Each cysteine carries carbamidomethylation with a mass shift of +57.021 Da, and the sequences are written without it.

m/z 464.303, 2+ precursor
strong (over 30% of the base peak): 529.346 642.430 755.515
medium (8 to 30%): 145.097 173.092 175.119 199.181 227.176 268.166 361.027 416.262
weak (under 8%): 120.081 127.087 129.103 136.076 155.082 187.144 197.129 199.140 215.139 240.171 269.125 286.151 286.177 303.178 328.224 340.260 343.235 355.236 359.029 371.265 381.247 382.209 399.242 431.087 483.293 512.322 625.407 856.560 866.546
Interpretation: ATILLIQR, 99%
Mods: none | Elemental formula: C42H78N12O11 | Share of listed intensity explained: 89% | From protein: Uncharacterized protein (g.40604, A0A1B6EW10) | Measured neutral mass: 926.591 Da | Stretches of unproven order: none
Interpreted peaks:
* 145.097 = a2
* 155.082 = b2-H2O
* 173.092 = b2
* 175.119 = y1
* 187.144 = int. TI-CO
* 197.129 = int. TI-H2O
* 199.181 = int. IL-CO
* 215.139 = int. TI
* 227.176 = int. IL
* 268.166 = b3-H2O
* 286.151 = y2-NH3
* 286.177 = b3
* 303.178 = y2
* 328.224 = int. TIL
* 340.260 = int. ILL
* 355.236 = int. LIQ
* 381.247 = b4-H2O
* 416.262 = y3
* 512.322 = y4-NH3
* 529.346 = y4
* 625.407 = y5-NH3
* 642.430 = y5
* 755.515 = y6
* 856.560 = y7

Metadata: Recorded for this sample: organism: Cuerna striata; material: spermatostyles (pooled from several males); extract: SDS-PAGE gel slice, in-gel tryptic digest; fraction: gel slice 2. Peptides were generated by digestion with trypsin. The instrument in this experiment was Orbitrap Fusion Lumos.